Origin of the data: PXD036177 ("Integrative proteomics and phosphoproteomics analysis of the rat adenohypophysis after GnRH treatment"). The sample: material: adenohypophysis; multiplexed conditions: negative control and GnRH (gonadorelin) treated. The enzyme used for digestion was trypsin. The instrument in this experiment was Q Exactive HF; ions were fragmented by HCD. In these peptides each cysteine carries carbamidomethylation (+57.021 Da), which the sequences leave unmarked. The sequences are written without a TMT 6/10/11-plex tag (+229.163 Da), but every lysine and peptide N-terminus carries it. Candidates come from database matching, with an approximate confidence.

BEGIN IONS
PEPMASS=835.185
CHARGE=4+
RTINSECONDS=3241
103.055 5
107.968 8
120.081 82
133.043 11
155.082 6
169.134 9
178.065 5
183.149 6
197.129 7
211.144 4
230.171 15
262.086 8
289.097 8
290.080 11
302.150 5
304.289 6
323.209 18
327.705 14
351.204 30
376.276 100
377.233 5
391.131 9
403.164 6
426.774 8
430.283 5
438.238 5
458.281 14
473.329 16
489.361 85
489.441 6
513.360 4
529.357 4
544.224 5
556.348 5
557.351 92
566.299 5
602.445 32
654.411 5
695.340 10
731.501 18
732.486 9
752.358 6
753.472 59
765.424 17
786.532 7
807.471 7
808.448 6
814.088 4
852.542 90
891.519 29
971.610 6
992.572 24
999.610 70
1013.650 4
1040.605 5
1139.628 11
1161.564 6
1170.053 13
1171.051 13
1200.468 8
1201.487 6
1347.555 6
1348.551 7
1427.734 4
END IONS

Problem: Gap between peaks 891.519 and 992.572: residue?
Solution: Difference 101.053, in line with threonine (T) (residue mass 101.048).

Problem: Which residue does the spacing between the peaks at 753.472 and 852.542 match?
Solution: Between the peaks lies a gap of 99.070, matching valine (V), for which the residue mass is 99.068.

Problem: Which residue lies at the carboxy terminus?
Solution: It is lysine (K).

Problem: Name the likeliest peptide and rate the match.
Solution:
  DLVPVVFPGPVSQEGCCQFTCELLK: near certain, 99%

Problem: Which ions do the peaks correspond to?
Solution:
120.081  immonium F
133.043  immonium C(cam)
155.082  int. PG
169.134  int. VP-CO
197.129  int. VP
230.171  intact tag
262.086  int. TC
289.097  int. CQ
290.080  int. CE
302.150  int. FPG
351.204  int. PGPV
376.276  y1
391.131  int. TCE
403.164  int. CEL
430.283  a2
438.238  int. PGPVS
458.281  b2
489.361  y2
529.357  a3
557.351  b3
602.445  y3
654.411  b4
753.472  b5
852.542  b6
891.519  y5
971.610  a7
992.572  y6
999.610  b7
1139.628  y7
1170.053  y18 2+
1427.734  y9

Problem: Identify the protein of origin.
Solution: MAD2L1 binding protein (Mad2l1bp, A6JIT6), residues 57 to 81.